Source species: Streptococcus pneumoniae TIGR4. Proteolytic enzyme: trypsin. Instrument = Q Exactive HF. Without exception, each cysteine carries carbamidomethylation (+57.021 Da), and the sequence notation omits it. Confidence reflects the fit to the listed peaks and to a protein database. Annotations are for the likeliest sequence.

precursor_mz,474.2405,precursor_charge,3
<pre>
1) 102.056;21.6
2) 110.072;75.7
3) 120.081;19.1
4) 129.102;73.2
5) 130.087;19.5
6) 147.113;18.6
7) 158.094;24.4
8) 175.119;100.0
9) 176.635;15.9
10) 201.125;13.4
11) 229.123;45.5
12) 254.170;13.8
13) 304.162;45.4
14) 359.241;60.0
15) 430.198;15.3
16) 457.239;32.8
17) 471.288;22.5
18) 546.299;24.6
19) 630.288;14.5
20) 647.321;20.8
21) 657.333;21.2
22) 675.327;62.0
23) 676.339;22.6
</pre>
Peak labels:
175.12  y1 +R
304.16  y2 +E
546.30  y4 +LE
675.33  y5 +E
647.32  b6
158.09  y1-NH3
657.33  y5-H2O
630.29  b6-NH3
102.06  imm E
120.08  imm F
Peptide matches: {"AFKDNAVELEER": 0.90}
Modified residues: none | Chemical formula: C61H97N17O22 | Precursor mass error: +0.2 ppm | Bond coverage: 5 of 11 | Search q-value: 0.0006 | Protein match: Small ribosomal subunit protein uS5 (rpsE, P66581) | Position in protein: 2-13